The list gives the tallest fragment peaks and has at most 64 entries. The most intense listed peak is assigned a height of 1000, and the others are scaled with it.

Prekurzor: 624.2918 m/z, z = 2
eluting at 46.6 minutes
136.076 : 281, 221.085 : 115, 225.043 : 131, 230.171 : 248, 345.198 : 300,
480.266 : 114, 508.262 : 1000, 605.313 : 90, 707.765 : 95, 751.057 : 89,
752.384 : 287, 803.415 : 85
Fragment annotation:
b1	345.198
b2	508.262
b3	605.313
b4	752.384
a2	480.266
immonium Y	136.076
cleaved tag	230.171
Best candidate: (+229.16)-DYPFNAEY
Chance of being right: 0.99
Close rivals: nothing close
Precursor error: -1.5 ppm
Cleavages seen: 4 of 7
Protein: aldose reductase (akr1b1.2, Q1JPZ2)
Protein positions: 309-316
Species: Danio rerio
Precursor neutral mass: 1246.569 Da
Stretches of unproven order: N5-Y8

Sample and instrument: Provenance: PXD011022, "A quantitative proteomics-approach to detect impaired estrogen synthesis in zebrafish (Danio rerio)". Sample source (organism): Danio rerio. Recorded for this sample: material: testis; time: 21 days exposure. Proteins were subjected to digestion with trypsin. Which instrument? Q Exactive.